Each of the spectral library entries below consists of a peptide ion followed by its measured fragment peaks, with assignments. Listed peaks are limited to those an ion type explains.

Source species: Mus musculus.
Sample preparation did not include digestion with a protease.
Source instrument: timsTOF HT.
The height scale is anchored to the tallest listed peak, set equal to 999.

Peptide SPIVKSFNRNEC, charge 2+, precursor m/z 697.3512
280.164 : 92 [b3-18]
298.173 : 598 [b3]
369.251 : 531 [a4]
379.233 : 140 [b4-18]
397.247 : 994 [b4]
499.230 : 232 [y8(2+)]
525.342 : 72 [b5]
548.761 : 480 [y9(2+)]
572.318 : 111 [b10(2+)]
584.374 : 104 [a6]
605.312 : 183 [y10(2+)]
612.372 : 104 [b6]
635.256 : 157 [y5]
636.841 : 307 [b11(2+)]
653.831 : 719 [y11(2+)]
688.343 : 999 [precursor-18(2+)]
688.829 : 208 [precursor-17(2+)]
741.422 : 80 [b7-18]
782.324 : 167 [y6]
869.361 : 664 [y7]
873.482 : 99 [b8]
997.447 : 584 [y8]
1096.510 : 642 [y9]
How sure: 0.99

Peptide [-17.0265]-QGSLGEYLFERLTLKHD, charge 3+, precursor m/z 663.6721
271.104 : 89 [y2]
341.183 : 184 [a4]
369.177 : 237 [b4]
537.234 : 82 [b6-18]
546.308 : 68 [int LFER]
555.233 : 123 [b6]
579.821 : 68 [y9(2+)]
613.336 : 70 [y5]
636.362 : 266 [y10(2+)]
657.676 : 122 [precursor-18(3+)]
717.889 : 722 [y11(2+)]
718.298 : 93 [b7]
810.921 : 999 [y13(2+)]
867.468 : 160 [y14(2+)]
919.498 : 62 [b16-18(2+)]
978.462 : 60 [b9]
How sure: 0.99

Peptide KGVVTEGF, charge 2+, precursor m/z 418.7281
223.107 : 237 [y2]
267.180 : 123 [b3-18]
285.192 : 337 [b3]
330.165 : 90 [int VTE]
356.265 : 302 [a4]
366.249 : 56 [b4-18]
384.260 : 917 [b4]
435.186 : 157 [y4-18]
457.311 : 117 [a5]
467.299 : 594 [b5-18]
468.277 : 148 [b5-17]
485.309 : 649 [b5]
586.354 : 120 [a6]
596.338 : 134 [b6-18]
614.352 : 985 [b6]
653.364 : 203 [b7-18]
671.374 : 999 [b7]
How sure: 0.95

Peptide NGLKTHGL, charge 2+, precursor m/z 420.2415
239.112 : 111 [int TH]
278.168 : 72 [y5(2+)]
285.153 : 63 [b3]
317.667 : 111 [b6-17(2+)]
326.183 : 433 [y3]
326.192 : 85 [y6-17(2+)]
334.710 : 47 [y6(2+)]
346.178 : 180 [b7-17(2+)]
354.697 : 99 [b7(2+)]
363.219 : 683 [y7(2+)]
396.224 : 48 [b4-17]
409.219 : 149 [y4-18]
411.727 : 354 [precursor-17(2+)]
427.231 : 560 [y4]
480.293 : 96 [int LKTH]
514.301 : 100 [b5]
537.321 : 43 [y5-18]
555.326 : 999 [y5]
633.346 : 49 [b6-18]
634.335 : 58 [b6-17]
651.359 : 104 [b6]
668.410 : 321 [y6]
725.435 : 612 [y7]
How sure: 0.99

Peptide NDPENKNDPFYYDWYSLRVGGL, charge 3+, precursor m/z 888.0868
228.135 : 104 [y3-18]
327.129 : 127 [b3]
345.214 : 318 [y4]
501.317 : 477 [y5]
512.724 : 182 [b9(2+)]
525.785 : 106 [y9(2+)]
586.256 : 321 [b10(2+)]
614.403 : 366 [y6]
659.280 : 263 [b11-17(2+)]
664.835 : 166 [y11(2+)]
665.338 : 186 [y11(2+) iso1]
667.779 : 260 [b11(2+)]
701.431 : 977 [y7]
746.371 : 211 [y12(2+)]
806.830 : 429 [b13(2+)]
811.721 : 296 [y20(3+)]
812.062 : 543 [y20(3+) iso1]
864.493 : 999 [y8]
899.876 : 345 [b14(2+)]
972.891 : 129 [b15-17(2+)]
981.409 : 194 [b15(2+)]
981.903 : 320 [b15(2+) iso1]
1050.573 : 176 [y9]
1104.036 : 154 [y18(2+)]
1150.992 : 148 [b18-17(2+)]
1159.495 : 306 [b18(2+)]
1160.021 : 167 [y19-17(2+)]
1165.594 : 348 [y10]
1217.074 : 167 [y20(2+)]
1228.535 : 105 [b20-18(2+)]
How sure: 0.90

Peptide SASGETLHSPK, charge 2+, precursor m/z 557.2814
244.169 : 122 [y2]
246.111 : 52 [b3]
331.199 : 290 [y3]
434.730 : 194 [y8(2+)]
439.230 : 127 [int TLHS]
450.250 : 93 [y4-18]
468.255 : 149 [y4]
469.244 : 113 [y9-18(2+)]
478.245 : 999 [y9(2+)]
504.759 : 56 [y10-18(2+)]
513.766 : 278 [y10(2+)]
515.204 : 49 [b6-18]
548.279 : 93 [precursor-18(2+)]
563.330 : 38 [y5-18]
581.345 : 234 [y5]
665.374 : 80 [y6-17]
682.389 : 338 [y6]
765.359 : 41 [b8-18]
811.441 : 91 [y7]
852.382 : 43 [b9-18]
868.450 : 62 [y8]
937.467 : 41 [y9-18]
955.487 : 393 [y9]
How sure: 0.99